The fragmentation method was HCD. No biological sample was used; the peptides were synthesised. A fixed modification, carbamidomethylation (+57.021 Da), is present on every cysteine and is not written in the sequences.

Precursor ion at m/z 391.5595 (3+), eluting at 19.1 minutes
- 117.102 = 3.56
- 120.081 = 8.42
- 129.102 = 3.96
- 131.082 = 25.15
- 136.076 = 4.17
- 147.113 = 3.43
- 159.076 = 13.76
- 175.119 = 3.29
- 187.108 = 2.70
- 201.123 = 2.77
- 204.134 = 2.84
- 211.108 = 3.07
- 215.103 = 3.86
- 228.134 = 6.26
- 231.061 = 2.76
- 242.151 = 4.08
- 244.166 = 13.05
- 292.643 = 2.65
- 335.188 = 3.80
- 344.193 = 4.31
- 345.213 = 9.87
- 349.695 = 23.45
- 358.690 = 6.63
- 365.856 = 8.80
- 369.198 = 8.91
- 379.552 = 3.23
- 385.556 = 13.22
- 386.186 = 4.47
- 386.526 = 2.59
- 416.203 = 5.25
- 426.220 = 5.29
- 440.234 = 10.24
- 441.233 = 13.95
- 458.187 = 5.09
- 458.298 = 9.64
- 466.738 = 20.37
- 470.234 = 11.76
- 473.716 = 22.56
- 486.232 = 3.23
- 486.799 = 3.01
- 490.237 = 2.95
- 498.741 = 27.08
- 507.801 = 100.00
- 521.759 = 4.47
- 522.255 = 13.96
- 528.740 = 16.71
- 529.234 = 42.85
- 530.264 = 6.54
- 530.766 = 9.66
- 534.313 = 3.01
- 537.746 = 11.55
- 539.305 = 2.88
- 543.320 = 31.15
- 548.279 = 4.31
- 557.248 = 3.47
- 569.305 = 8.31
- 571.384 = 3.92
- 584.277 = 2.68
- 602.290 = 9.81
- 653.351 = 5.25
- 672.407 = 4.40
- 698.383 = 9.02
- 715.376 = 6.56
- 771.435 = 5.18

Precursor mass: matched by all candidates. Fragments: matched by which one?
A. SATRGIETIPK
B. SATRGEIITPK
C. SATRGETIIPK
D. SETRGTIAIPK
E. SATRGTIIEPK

Which one? B, SATRGEIITPK. b and y ions matched in the spectrum: 7 for A, 10 for B, 7 for C, 3 for D and 7 for E.

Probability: 99%
Peak labels: 507.801: y9++ | 543.320: y10++ | 131.082: a2+ | 159.076: b2+ | 385.556: precursor-H2O+++ | 244.166: y2+ | 345.213: y3+ | 602.290: b6+ | 458.298: y4+ | 715.376: b7+ | 129.102: y1-H2O+ | 571.384: y5+ | 147.113: y1+ | 534.313: y10-H2O++ | 584.277: b6-H2O+ | 292.643: b6-H2O++